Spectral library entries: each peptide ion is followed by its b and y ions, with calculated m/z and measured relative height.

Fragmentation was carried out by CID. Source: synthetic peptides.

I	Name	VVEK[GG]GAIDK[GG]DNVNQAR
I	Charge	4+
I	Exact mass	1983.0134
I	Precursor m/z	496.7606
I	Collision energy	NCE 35
175.119|1 <y1>,
199.144|13 <b2>,
244.632|3 <y4^2+>,
246.156|4 <y2>,
285.666|2 <b4^2+>,
294.167|4 <y5^2+>,
328.187|3 <b3>,
349.695|8 <b6^2+>,
374.215|10 <y3>,
391.858|12 <y9^3+>,
406.237|13 <b7^2+>,
408.702|2 <y7^2+>,
429.553|10 <y10^3+>,
453.232|3 <y11^3+>,
463.751|6 <b8^2+>,
466.572|4 <b11^3+>,
472.239|3 <y12^3+>,
488.258|48 <y4>,
529.771|7 <y8^2+>,
537.609|5 <b13^3+>,
552.952|10 <y13^3+>,
570.325|4 <b4>,
580.295|3 <b14^3+>,
584.820|7 <b9^2+>,
587.326|40 <y5>,
595.966|100 <y14^3+>,
627.346|5 <b5>,
628.989|20 <y15^3+>,
642.333|4 <b10^2+>,
643.826|18 <y10^2+>,
679.345|2 <y11^2+>,
698.383|10 <b6>,
699.355|17 <b11^2+>,
701.369|2 <y6>,
707.855|6 <y12^2+>,
748.889|9 <b12^2+>,
811.467|2 <b7>,
816.396|1 <y7>
$$$$

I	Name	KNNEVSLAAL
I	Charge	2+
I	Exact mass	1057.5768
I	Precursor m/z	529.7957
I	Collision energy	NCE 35
203.139|9 <y2>,
274.176|4 <y3>,
387.260|3 <y4>,
428.730|19 <b8^2+>,
464.248|100 <b9^2+>,
474.292|14 <y5>,
486.231|4 <b4>,
573.361|3 <y6>,
585.299|16 <b5>,
672.331|4 <b6>,
785.415|11 <b7>,
856.452|28 <b8>,
927.489|17 <b9>
$$$$

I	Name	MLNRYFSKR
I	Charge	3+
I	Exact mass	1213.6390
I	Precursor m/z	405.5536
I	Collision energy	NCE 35
175.119|4 <y1>,
245.132|3 <b2>,
269.161|1 <y4^2+>,
303.214|2 <y2>,
390.246|14 <y3>,
428.743|3 <y6^2+>,
485.764|100 <y7^2+>,
515.276|3 <b4>,
537.314|4 <y4>,
542.307|68 <y8^2+>,
678.339|1 <b5>
$$$$

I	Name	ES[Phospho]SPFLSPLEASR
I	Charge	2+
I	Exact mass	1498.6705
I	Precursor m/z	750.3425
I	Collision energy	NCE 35
262.151|4 <y2>,
297.048|1 <b2>,
333.188|8 <y3>,
380.203|1 <y7^2+>,
384.080|3 <b3>,
462.231|8 <y4>,
481.133|2 <b4>,
510.280|3 <y9^2+>,
558.806|11 <y10^2+>,
575.315|3 <y5>,
602.322|4 <y11^2+>,
628.201|8 <b5>,
672.367|65 <y6>,
685.821|16 <y12^2+>,
741.286|67 <b6>,
759.400|100 <y7>,
828.318|2 <b7>,
872.484|16 <y8>,
925.370|1 <b8>,
1019.552|1 <y9>,
1038.454|1 <b9>,
1116.605|10 <y10>,
1167.497|1 <b10>,
1238.534|1 <b11>,
1325.566|2 <b12>
$$$$

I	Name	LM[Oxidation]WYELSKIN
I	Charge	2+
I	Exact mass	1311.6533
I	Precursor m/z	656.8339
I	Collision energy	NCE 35
246.145|13 <y2>,
261.127|20 <b2>,
374.240|26 <y3>,
447.206|22 <b3>,
461.272|39 <y4>,
526.774|6 <y8^2+>,
534.265|62 <b8^2+>,
574.356|32 <y5>,
590.807|70 <b9^2+>,
600.292|9 <y9^2+>,
610.269|18 <b4>,
703.398|37 <y6>,
739.312|23 <b5>,
852.396|33 <b6>,
866.462|34 <y7>,
939.428|35 <b7>,
1052.541|100 <y8>,
1067.523|70 <b8>,
1180.607|60 <b9>
$$$$

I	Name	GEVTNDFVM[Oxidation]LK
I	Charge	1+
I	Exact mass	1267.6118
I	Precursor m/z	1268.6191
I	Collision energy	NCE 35
387.187|3 <b4>,
407.232|32 <y3>,
501.230|2 <b5>,
506.301|30 <y4>,
616.257|14 <b6>,
653.369|100 <y5>,
763.326|20 <b7>,
768.396|20 <y6>,
862.394|56 <b8>,
882.439|20 <y7>,
983.487|42 <y8>,
1009.430|20 <b9>,
1082.555|68 <y9>,
1122.514|28 <b10>,
1211.598|2 <y10>
$$$$